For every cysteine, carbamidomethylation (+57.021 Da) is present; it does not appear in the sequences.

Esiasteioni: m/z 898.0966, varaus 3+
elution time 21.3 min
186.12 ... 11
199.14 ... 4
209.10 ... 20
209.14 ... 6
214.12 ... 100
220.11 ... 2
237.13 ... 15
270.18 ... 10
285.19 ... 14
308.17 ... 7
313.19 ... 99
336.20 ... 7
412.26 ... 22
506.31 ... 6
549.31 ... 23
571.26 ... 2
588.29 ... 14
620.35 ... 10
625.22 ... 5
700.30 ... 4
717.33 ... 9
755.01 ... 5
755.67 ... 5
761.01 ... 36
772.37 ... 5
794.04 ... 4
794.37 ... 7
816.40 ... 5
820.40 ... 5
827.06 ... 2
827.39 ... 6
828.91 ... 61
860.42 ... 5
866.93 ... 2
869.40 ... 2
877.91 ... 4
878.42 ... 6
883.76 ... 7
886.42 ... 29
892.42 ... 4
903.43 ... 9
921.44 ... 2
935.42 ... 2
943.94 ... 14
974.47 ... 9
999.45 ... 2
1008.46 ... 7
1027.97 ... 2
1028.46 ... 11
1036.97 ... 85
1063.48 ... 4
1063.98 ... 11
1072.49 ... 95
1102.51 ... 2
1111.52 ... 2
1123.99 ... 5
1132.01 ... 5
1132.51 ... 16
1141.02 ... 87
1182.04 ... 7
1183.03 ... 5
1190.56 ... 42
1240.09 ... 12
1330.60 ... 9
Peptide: (+43.01)-AVVVHAGEDDLGRGGNQASVENGNAGR (confidence 99%)
Modifications: carbamylation on the N-terminus | Chemical formula: C107H174N40O42 | Calculated monoisotopic mass: 2691.2709 Da | Precursor mass error: -1.1 ppm | Explained intensity: 90% | Source protein: Extracellular superoxide dismutase [Cu-Zn] (SOD3, P08294) | Location: 177-203 | Species: Homo sapiens | Residues whose order the peaks leave open: A1-V2, G12-R13, G14-Q17, N22-R27
Fragment matches:
214.12	b2
313.19	b3
1072.49	y22++
1141.02	y23++
1036.97	y21++
828.91	y17++
1190.56	y24++
886.42	y18++
549.31	b5
412.26	b4
209.10	HA internal
1132.51	y23-NH3++
237.13	VH internal
588.29	y6
943.94	y19++
285.19	a3
1240.09	y25++
1063.98	y22-NH3++
186.12	a2
1028.46	y21-NH3++
620.35	b6
717.33	y7
903.43	y9
1330.60	y14
974.47	y10
794.37	y24+++ 13C
308.17	VHA internal
336.20	VVH internal
1182.04	y24-NH3++
1008.46	y20++
827.39	y25+++ 13C
209.14	VH-CO internal
878.42	y18-NH3++ 13C
816.40	y8
1132.01	y23-H2O++
820.40	y17-NH3++
772.37	y16++
1063.48	y22-H2O++
794.04	y24+++
199.14	VV internal
892.42	prec-NH3+++
877.91	y18-NH3++
700.30	y7-NH3
921.44	b9
827.06	y25+++
571.26	y6-NH3
1027.97	y21-H2O++
935.42	y19-NH3++
999.45	y20-H2O++

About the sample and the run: Species sampled: Homo sapiens. Experimental condition: material: lung tissue; clinical group: adjacent non-tumor lung; method: label-free LC-MS/MS, Q Exactive, basic reversed-phase fractionation; fraction: bRPLC fraction 02. The proteins underwent trypsin digestion. The experiment used HCD for fragmentation.